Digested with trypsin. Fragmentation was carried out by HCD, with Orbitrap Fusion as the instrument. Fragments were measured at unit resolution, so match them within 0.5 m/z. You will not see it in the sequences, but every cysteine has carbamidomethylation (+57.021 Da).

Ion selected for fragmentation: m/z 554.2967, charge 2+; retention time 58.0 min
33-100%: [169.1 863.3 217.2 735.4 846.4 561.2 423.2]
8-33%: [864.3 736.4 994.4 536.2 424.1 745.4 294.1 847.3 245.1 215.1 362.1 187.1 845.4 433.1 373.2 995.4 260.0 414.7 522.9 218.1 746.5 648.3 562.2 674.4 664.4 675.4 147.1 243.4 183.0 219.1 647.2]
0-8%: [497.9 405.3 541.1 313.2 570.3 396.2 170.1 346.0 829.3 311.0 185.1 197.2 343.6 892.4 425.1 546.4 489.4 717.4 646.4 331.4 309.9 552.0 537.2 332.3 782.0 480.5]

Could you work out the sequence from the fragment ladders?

With m/z 554.2967 and charge 2+, the precursor has a neutral mass of 1106.579 Da.

y series | from C-terminus | start H2O + H+ (19.018):
y1 147.1: +128.1 = K/Q
y2 294.1: +147.0 = F
y3 423.2: +129.1 = E
y4 536.2: +113.0 = L/I
y5 664.4: +128.2 = K/Q
y6 735.4: +71.0 = A
y7 863.3: +127.9 = K/Q
y8 994.4: +131.1 = M
From: last y ion; to: whole peptide (MH+); difference: 113.2 = L/I

b ions: N-terminus first, starting mass one proton (1.007):
b2 245.1: +244.1 = possibly D + E, or F + P, or L/I + M, or M(+15.99) + P
b3 373.2: +128.1 = K/Q

The peptide in the match is LMQAQIEFK, at 1106.579 Da by calculation. These steps cannot tell L from I or K from Q.

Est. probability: 99%
Peak assignments: y1 +K at 147.1, y2 +F at 294.1, y3 +E at 423.2, y4 +I at 536.2, y5 +Q at 664.4, y6 +A at 735.4, y7 +Q at 863.3, y8 +M at 994.4, y8^2 at 497.9, b2 +LM at 245.1, b3 +Q at 373.2, y3-H2O at 405.3, y5-H2O at 646.4, y6-H2O at 717.4, y7-H2O at 845.4, y7-NH3 at 846.4, a2 at 217.2, y4 13C at 537.2, y7-NH3 13C at 847.3, y7 13C at 864.3, y8 13C at 995.4